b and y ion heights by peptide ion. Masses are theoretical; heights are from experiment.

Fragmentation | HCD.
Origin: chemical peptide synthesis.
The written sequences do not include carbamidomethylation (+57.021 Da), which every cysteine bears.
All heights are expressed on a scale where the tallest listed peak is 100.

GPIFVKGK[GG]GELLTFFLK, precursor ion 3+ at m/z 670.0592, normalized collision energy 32
147.113 [18] "y1";
155.081 [100] "b2";
260.197 [20] "y2";
268.166 [28] "b3";
407.265 [14] "y3";
415.234 [6] "b4";
514.302 [6] "b5";
554.334 [10] "y4";
655.381 [27] "y5";
747.938 [38] "y12 2+";
768.465 [23] "y6";
797.472 [28] "y13 2+";
871.006 [59] "y14 2+";
881.549 [16] "y7";
927.548 [22] "y15 2+";
1010.592 [5] "y8";
1067.614 [22] "y9";
1127.621 [3] "b10";
1309.751 [3] "y10";
1366.773 [14] "y11"

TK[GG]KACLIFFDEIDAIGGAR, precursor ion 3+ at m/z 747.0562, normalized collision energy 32
175.119 [11] "y1";
303.178 [6] "y3";
330.177 [1] "y7 2+";
344.193 [10] "b2";
360.199 [41] "y4";
386.719 [3] "y8 2+";
408.723 [14] "b6 2+";
465.265 [8] "b7 2+";
472.288 [4] "b3";
473.283 [26] "y5";
538.800 [8] "b8 2+";
543.325 [6] "b4";
544.320 [59] "y6";
612.334 [2] "b9 2+";
659.347 [100] "y7";
669.847 [8] "b10 2+";
703.356 [9] "b5";
734.369 [4] "b11 2+";
772.431 [45] "y8";
816.440 [28] "b6";
848.424 [5] "b13 2+";
848.922 [3] "y15 2+";
884.440 [6] "y16 2+";
901.474 [41] "y9";
929.524 [31] "b7";
1016.501 [65] "y10";
1076.592 [13] "b8";
1163.569 [47] "y11";
1223.661 [3] "b9";
1310.638 [33] "y12";
1338.688 [2] "b10";
1423.722 [2] "y13";
1467.730 [2] "b11"

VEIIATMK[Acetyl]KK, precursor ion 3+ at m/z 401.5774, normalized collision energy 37
147.113 [16] "y1";
229.118 [42] "b2";
275.208 [44] "y2";
288.681 [4] "y4 2+";
339.204 [14] "y5 2+";
342.202 [6] "b3";
374.723 [14] "y6 2+";
431.265 [8] "y7 2+";
445.313 [54] "y3";
576.354 [37] "y4";
677.401 [58] "y5";
748.439 [100] "y6";
861.523 [35] "y7"

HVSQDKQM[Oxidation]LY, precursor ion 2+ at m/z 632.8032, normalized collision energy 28
182.081 [9] "y1";
237.135 [100] "b2";
295.165 [11] "y2";
324.167 [6] "b3";
442.201 [11] "y3";
485.724 [36] "b8 2+";
542.266 [47] "b9 2+";
567.252 [14] "b5";
570.259 [7] "y4";
695.347 [13] "b6";
698.354 [6] "y5";
813.381 [9] "y6";
823.406 [8] "b7";
970.441 [7] "b8";
1028.472 [88] "y8";
1127.540 [16] "y9"

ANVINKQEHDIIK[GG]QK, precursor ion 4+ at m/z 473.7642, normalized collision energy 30
147.113 [21] "y1";
186.087 [88] "b2";
275.171 [24] "y2";
285.156 [18] "b3";
498.285 [11] "y7 2+";
498.939 [20] "y11 3+";
517.309 [73] "y3";
536.634 [58] "y12 3+";
539.962 [6] "b13 3+";
562.807 [8] "y8 2+";
569.656 [78] "y13 3+";
575.286 [48] "b10 2+";
607.671 [33] "y14 3+";
626.836 [9] "y9 2+";
630.393 [39] "y4";
631.828 [27] "b11 2+";
688.370 [12] "b12 2+";
690.883 [41] "y10 2+";
743.477 [16] "y5";
747.905 [100] "y11 2+";
804.447 [61] "y12 2+";
809.439 [14] "b13 2+";
858.504 [23] "y6";
995.563 [8] "y7"

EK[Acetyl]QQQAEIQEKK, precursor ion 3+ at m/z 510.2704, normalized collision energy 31
147.113 [31] "y1";
266.658 [4] "y4 2+";
275.208 [63] "y2";
278.640 [33] "b4 2+";
300.155 [25] "b2";
323.200 [26] "y5 2+";
342.669 [20] "b5 2+";
378.188 [6] "b6 2+";
387.721 [15] "y6 2+";
404.250 [28] "y3";
423.240 [38] "y7 2+";
428.214 [17] "b3";
442.709 [2] "b7 2+";
487.269 [25] "y8 2+";
532.309 [68] "y4";
551.299 [26] "y9 2+";
556.273 [20] "b4";
615.328 [58] "y10 2+";
645.393 [100] "y5";
684.331 [15] "b5";
691.849 [1] "b11 2+";
700.381 [10] "y11 2+";
755.368 [10] "b6";
774.436 [96] "y6";
845.473 [88] "y7";
884.411 [8] "b7";
973.531 [20] "y8";
1101.590 [2] "y9"

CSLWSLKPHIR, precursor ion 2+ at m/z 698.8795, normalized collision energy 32
175.119 [27] "y1";
248.070 [38] "b2";
288.203 [7] "y2";
361.154 [47] "b3";
425.262 [4] "y3";
425.767 [5] "y7 2+";
518.806 [18] "y8 2+";
522.315 [100] "y4";
547.233 [9] "b4";
575.348 [10] "y9 2+";
618.864 [5] "y10 2+";
634.265 [7] "b5";
650.410 [34] "y5";
747.349 [3] "b6";
763.494 [26] "y6";
850.526 [82] "y7";
1036.605 [50] "y8";
1149.689 [9] "y9";
1222.640 [3] "b10";
1236.721 [3] "y10"

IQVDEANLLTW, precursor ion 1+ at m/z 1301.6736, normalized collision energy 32
205.097 [6] "y1";
242.150 [100] "b2";
306.145 [17] "y2";
341.218 [57] "b3";
419.229 [4] "y3";
456.245 [29] "b4";
585.288 [23] "b5";
656.325 [60] "b6";
770.368 [54] "b7";
883.452 [82] "b8";
996.536 [6] "b9"

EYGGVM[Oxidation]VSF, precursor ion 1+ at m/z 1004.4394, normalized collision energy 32
166.086 [44] "y1";
253.118 [48] "y2";
293.113 [28] "b2";
350.135 [12] "b3";
352.187 [16] "y3";
407.156 [72] "b4";
499.222 [60] "y4";
506.225 [100] "b5";
653.260 [92] "b6";
752.328 [16] "b7"

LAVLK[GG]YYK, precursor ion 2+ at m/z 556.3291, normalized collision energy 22
147.113 [27] "y1";
185.128 [70] "b2";
284.197 [43] "b3";
310.176 [15] "y2";
397.281 [17] "b4";
464.269 [86] "y6 2+";
473.239 [31] "y3";
639.419 [14] "b5";
715.377 [83] "y4";
802.482 [17] "b6";
828.461 [93] "y5";
927.530 [100] "y6";
965.545 [42] "b7";
998.567 [28] "y7"